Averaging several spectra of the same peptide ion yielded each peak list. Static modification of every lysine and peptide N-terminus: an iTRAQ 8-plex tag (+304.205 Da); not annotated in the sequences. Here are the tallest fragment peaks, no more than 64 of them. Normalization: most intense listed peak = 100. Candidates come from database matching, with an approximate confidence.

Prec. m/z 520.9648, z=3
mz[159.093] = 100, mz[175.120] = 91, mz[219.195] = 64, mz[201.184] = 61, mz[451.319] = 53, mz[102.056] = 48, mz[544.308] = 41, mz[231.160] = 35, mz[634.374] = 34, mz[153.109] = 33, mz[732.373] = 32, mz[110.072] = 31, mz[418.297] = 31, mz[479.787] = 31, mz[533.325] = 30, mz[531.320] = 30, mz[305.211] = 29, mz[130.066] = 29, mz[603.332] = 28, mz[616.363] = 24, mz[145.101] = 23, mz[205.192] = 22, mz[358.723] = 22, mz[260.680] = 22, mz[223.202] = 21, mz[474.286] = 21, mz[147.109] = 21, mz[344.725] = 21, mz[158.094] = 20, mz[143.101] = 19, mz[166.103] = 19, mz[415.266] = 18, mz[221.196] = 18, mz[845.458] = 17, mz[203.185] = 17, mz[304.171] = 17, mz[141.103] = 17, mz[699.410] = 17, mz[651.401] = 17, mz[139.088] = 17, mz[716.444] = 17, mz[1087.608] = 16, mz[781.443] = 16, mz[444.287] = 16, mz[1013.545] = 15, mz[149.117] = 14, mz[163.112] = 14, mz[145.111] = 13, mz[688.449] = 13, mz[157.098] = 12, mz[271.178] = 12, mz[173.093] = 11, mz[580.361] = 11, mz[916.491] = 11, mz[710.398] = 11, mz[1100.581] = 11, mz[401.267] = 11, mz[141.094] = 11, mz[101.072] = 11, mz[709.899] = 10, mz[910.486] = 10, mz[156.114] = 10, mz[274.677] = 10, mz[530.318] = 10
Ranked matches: {"RSPAIEEWLR": 0.99}
Modifications: only the fixed ones | Molecular formula: C63[13C]7H113N20[15N]O19 | Explained intensity: 45% | Backbone bonds with an ion: 8 of 9 | Residues the ladder does not order: W8-L9
Peak identities: 159.09 imm W, 175.12 y1+, 102.06 imm E, 544.31 b7++, 231.16 b1++, 732.37 y5+, 479.79 b6++, 531.32 b2-NH3+, 305.21 tag ion, 603.33 y4+, 358.72 b4++, 474.29 y3+, 158.09 y1-NH3+, 415.27 b5++, 845.46 y6+, 699.41 b4-NH3+, 716.44 b4+, 1087.61 b7+, 1013.55 y8+, 688.45 a4+, 271.18 y2-NH3+, 916.49 y7+, 1100.58 y9+, 274.68 b2++

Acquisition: Origin (species): Escherichia coli. The method of fragmentation was HCD.